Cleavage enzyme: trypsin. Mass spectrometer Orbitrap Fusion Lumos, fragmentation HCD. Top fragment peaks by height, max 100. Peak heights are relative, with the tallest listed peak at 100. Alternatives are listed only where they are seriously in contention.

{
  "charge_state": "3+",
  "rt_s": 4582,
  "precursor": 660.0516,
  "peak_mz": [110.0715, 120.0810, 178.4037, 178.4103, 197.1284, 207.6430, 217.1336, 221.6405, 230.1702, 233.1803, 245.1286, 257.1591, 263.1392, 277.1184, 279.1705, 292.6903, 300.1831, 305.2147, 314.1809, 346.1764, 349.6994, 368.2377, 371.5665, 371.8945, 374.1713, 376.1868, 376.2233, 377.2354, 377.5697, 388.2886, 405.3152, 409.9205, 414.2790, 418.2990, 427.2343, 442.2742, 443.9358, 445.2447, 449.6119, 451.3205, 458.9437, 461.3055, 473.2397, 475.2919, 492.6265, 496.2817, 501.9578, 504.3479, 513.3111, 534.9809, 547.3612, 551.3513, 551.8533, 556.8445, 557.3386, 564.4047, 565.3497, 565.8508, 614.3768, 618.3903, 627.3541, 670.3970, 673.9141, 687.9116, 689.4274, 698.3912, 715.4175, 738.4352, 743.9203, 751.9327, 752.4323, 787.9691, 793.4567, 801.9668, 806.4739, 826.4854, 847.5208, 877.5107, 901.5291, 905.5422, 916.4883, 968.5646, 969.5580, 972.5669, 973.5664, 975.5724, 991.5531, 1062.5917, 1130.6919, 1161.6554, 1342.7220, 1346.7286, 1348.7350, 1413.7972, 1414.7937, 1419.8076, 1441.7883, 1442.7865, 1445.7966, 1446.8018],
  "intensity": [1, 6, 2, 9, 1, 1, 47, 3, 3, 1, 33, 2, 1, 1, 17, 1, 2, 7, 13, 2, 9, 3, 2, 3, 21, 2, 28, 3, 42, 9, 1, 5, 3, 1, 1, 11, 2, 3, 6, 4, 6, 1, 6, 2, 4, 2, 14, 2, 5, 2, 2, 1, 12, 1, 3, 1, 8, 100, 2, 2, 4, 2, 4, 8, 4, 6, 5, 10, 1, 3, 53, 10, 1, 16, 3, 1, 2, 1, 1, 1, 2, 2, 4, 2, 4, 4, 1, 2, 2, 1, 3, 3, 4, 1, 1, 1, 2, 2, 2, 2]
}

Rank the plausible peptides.
(tmtpro)-HANAK(tmtpro)PFEVPFL
Confidence: 99%

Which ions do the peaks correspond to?
110.0715 immonium H; 120.0810 immonium F; 197.1284 VP internal; 217.1336 PF-CO internal; 221.6405 b1(2+); 245.1286 PF internal; 257.1591 b2(2+); 277.1184 FE internal; 279.1705 y2; 305.2147 cleaved tag; 314.1809 b3(2+); 349.6994 b4(2+); 374.1713 PFE internal; 376.1868 FEV internal; 376.2233 y3; 414.2790 a1; 442.2742 b1; 473.2397 PFEV internal; 475.2919 y4; 504.3479 AK(tmtpro) internal; 513.3111 b2; 556.8445 b5-H2O(2+); 557.3386 b5-NH3(2+); 565.8508 b5(2+); 614.3768 b6(2+); 618.3903 NAK(tmtpro) internal; 627.3541 b3; 670.3970 a4; 687.9116 b7(2+); 689.4274 ANAK(tmtpro) internal; 698.3912 b4; 743.9203 b8-NH3(2+); 752.4323 b8(2+); 793.4567 b9-NH3(2+); 801.9668 b9(2+); 806.4739 K(tmtpro)PFE internal; 1130.6919 b5

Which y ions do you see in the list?
y2, y3 and y4.

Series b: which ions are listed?
b1, b2, b3, b4, b5, b6, b7, b8 and b9.

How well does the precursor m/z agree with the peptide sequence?
The computed m/z is 660.0517; the error is therefore -0.2 ppm.

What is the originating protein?
ADP-sugar pyrophosphatase (NUDT5, Q9UKK9), residues 206 to 217.